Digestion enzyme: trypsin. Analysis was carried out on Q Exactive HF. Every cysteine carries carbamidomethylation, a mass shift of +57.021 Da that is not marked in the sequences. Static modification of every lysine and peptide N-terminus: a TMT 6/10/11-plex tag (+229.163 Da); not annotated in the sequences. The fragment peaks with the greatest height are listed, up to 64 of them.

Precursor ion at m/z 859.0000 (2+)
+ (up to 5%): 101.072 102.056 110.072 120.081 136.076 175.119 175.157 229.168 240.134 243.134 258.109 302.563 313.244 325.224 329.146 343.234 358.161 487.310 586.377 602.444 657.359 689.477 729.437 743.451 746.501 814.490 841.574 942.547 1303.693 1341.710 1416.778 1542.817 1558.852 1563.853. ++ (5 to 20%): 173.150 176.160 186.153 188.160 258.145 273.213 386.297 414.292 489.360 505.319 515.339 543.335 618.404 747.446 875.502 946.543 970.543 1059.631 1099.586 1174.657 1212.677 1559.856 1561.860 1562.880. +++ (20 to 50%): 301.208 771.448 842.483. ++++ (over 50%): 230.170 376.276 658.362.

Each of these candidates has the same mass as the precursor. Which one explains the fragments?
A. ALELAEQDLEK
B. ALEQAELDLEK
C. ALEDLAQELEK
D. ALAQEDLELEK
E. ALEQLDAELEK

ALEDLAQELEK, labeled C. Ion matches (b and y): 12 for A, 12 for B, 20 for C, 12 for D and 14 for E.

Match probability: 0.99
Peak identities: immonium Q = 101.072, immonium E = 102.056, intact tag = 230.170, int LE = 243.134, int QE = 258.109, a1 = 273.213, b1 = 301.208, int AQE = 329.146, int LED = 358.161, y1 = 376.276, a2 = 386.297, b2 = 414.292, y2-H2O = 487.310, y2 = 505.319, a3 = 515.339, b3 = 543.335, y3 = 618.404, b4 = 658.362, y4-H2O = 729.437, a5 = 743.451, y4 = 747.446, b5 = 771.448, a6 = 814.490, b6 = 842.483, y5 = 875.502, a7 = 942.547, y6 = 946.543, b7 = 970.543, y7 = 1059.631, b8 = 1099.586, y8 = 1174.657, b9 = 1212.677, y9 = 1303.693, b10 = 1341.710, y10 = 1416.778